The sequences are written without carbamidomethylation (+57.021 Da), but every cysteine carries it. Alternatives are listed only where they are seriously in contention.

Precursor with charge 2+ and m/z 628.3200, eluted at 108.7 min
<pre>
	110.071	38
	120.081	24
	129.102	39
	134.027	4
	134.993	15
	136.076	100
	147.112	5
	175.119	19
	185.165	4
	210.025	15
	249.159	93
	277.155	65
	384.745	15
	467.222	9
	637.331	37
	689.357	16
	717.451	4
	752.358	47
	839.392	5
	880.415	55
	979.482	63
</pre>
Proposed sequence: LYVQDGIYER (95%)
Mods: none
Matched intensity: 73%
Bonds covered: 6 of 9
Fragment matches: immonium Y 136.08 | a2 249.16 | b2 277.16 | y8 979.48 | y7 880.42 | y6 752.36 | y5 637.33 | y1 175.12 | y3 467.22

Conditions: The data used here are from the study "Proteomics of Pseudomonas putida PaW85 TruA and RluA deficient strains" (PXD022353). This one is from Pseudomonas putida KT2440. Experimental condition: strain: PaW85 (KT2440 isogenic); material: whole cells; genotype: truA deletion; medium: M9 glucose + casamino acids; time: mid-log phase. Cleavage enzyme: trypsin. The data come from LTQ Orbitrap XL.